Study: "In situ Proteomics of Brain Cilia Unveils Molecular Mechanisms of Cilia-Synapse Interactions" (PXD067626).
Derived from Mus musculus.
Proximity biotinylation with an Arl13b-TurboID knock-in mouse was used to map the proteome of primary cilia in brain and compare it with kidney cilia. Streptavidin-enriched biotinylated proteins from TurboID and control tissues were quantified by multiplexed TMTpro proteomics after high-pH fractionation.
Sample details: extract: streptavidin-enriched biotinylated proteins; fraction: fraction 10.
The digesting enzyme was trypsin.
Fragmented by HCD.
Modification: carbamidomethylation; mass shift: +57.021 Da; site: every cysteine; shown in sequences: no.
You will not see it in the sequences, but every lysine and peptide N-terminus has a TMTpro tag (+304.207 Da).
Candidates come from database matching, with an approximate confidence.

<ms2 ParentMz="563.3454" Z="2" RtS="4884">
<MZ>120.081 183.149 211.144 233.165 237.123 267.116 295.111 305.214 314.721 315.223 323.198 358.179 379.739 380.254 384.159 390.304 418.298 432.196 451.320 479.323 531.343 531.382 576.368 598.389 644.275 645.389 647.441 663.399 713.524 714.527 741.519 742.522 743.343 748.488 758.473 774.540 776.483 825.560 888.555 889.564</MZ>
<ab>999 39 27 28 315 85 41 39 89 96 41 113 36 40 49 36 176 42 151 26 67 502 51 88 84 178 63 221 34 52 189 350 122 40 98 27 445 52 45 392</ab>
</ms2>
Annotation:
* 237.123 = y2 +FA
* 576.368 = b3 +TGL
* 663.399 = b4 +S
* 776.483 = b5 +L
* 889.564 = b6 +L
* 645.389 = b4-H2O
* 758.473 = b5-H2O
* 748.488 = a5
* 120.081 = imm F
* 305.214 = cleaved tag
Proposed peptide: TGLSLLFA (45%); else TLGSLLFA (45%)
These differ by one swap of neighbours.